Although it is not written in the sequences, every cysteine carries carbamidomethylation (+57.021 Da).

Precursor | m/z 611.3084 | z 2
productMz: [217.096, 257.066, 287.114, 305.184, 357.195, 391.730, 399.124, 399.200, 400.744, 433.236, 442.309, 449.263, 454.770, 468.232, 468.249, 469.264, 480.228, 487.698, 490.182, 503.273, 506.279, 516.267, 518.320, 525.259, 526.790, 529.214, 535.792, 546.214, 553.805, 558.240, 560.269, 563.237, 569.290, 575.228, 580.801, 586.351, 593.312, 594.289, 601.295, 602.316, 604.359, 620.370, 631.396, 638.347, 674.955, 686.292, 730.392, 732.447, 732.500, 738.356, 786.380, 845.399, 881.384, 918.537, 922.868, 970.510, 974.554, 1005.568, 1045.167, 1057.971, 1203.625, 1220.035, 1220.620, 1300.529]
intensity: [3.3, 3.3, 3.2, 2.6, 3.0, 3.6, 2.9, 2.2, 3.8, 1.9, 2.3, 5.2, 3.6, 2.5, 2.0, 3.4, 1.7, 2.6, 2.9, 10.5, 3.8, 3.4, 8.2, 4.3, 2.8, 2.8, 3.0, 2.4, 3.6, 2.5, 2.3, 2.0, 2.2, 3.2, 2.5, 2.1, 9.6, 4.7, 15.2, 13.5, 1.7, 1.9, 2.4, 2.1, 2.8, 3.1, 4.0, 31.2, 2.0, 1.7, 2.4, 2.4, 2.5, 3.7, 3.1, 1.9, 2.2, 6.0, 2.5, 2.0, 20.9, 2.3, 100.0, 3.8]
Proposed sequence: DTSGETLGRGTK, 90%
PTMs: none; Chemical formula: C48H84N16O21; Calculated mass: 1220.5997 Da; Precursor mass error: +2.1 ppm; Bonds covered: 5 of 11; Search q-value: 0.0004; Observed mass: 1220.602 Da; Order taken from the database: S3-E5, L7-R9, G10-K12
Assignments: y3 (305.184) | b5 (490.182) | y10++ (503.273) | y11++ (553.805) | y6 (631.396) | y7 (732.447)

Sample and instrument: Organism: Arabidopsis thaliana. Digested with trypsin. Which instrument and fragmentation? timsTOF Pro and CID.